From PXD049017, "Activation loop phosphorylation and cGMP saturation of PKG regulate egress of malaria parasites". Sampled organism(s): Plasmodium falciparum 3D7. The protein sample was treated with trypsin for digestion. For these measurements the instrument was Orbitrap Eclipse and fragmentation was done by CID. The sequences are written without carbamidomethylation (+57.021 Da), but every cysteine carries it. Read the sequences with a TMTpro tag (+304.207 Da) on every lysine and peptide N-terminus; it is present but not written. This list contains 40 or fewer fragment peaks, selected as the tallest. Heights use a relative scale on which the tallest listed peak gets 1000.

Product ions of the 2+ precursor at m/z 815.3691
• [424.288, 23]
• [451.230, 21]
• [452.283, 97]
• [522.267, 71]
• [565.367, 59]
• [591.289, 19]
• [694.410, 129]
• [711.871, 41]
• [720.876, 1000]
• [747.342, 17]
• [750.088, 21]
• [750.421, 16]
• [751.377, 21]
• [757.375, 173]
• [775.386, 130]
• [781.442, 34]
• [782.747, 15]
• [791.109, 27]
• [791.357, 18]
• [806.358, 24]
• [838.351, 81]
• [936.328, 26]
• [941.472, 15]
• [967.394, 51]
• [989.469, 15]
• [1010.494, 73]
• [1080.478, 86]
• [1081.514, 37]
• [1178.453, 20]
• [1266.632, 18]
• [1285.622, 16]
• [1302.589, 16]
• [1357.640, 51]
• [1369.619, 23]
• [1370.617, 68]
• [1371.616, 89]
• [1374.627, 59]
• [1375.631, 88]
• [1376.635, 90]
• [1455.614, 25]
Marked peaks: {"y3 +FER": 451.23, "y4 +A": 522.27, "y7 +SCS(+79.97)": 936.33, "y9 +IE": 1178.45, "b1 +F": 452.28, "b2 +I": 565.37, "b3 +E": 694.41, "b4 +S": 781.44, "b5 +C": 941.47, "b9": 1455.61, "y5-H3PO4": 591.29, "y7-H3PO4": 838.35, "y8-H3PO4": 967.39, "y9-H3PO4": 1080.48, "b6-H3PO4": 1010.49, "b9-H3PO4": 1357.64, "a1": 424.29, "parent-H2O++": 806.36}
Proposed sequence: FIESCS(+79.97)AFER (high, 99%)
Mods: phosphorylation on S6
Monoisotopic mass: 1628.7231 Da
Mass error: +0.4 ppm
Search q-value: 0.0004
Protein's organism: Plasmodium falciparum
Precursor neutral mass: 1628.724 Da